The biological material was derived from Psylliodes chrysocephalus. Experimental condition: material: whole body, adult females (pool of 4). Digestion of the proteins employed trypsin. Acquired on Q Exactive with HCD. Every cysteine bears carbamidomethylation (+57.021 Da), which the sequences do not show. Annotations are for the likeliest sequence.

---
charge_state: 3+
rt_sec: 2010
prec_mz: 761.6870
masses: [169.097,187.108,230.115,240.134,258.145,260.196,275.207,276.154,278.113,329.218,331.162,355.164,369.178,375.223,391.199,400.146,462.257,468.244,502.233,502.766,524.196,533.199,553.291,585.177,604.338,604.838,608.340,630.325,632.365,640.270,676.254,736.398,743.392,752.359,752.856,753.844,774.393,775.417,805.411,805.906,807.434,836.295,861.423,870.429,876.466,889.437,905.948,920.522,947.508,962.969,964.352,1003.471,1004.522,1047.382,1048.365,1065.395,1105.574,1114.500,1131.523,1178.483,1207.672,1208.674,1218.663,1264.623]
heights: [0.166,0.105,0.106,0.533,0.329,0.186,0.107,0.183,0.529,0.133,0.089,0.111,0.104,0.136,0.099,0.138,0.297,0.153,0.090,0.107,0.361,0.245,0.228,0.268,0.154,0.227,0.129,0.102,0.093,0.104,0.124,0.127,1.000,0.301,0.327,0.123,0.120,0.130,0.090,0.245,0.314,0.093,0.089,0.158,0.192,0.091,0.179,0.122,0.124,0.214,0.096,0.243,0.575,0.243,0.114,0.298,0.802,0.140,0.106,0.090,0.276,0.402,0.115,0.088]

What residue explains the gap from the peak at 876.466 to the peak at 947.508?
Taking the difference yields 71.042, in agreement with alanine (A), residue mass 71.037.

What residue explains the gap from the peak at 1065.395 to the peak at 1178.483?
Gap 113.088: leucine or isoleucine (L/I), residue mass 113.084.

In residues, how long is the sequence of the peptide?
The peptide has 19 residues.

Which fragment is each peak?
y(2) (275.207) | y(6) (775.417) | y(7) (876.466) | y(8) (947.508) | y(9) (1004.522) | y(9)²⁺ (502.766) | y(10) (1105.574) | y(10)²⁺ (553.291) | y(11) (1218.663) | b(3) (400.146) | b(5) (676.254) | b(6) (836.295) | b(7) (964.352) | b(8) (1065.395) | b(8)²⁺ (533.199) | b(9) (1178.483) | b(10)²⁺ (640.270) | b(8)-H2O (1047.382) | b(8)-NH3 (1048.365) | b(8)-H2O²⁺ (524.196) | int(TGA) (230.115) | int(TGAT) (331.162)

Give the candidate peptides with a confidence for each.
MMHFECQTITGATEEEIKK [high, 99%]

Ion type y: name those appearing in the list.
y2, y6, y7, y8, y9, y10 and y11.

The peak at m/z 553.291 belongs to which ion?
The signal at m/z 553.291 corresponds to y(10)²⁺, namely the last 10 residues (TGATEEEIKK), charge 2+.

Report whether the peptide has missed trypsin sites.
Yes, 1; the enzyme did not cut after K18.

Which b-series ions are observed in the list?
b3, b5, b6, b7, b8, b9 and b10.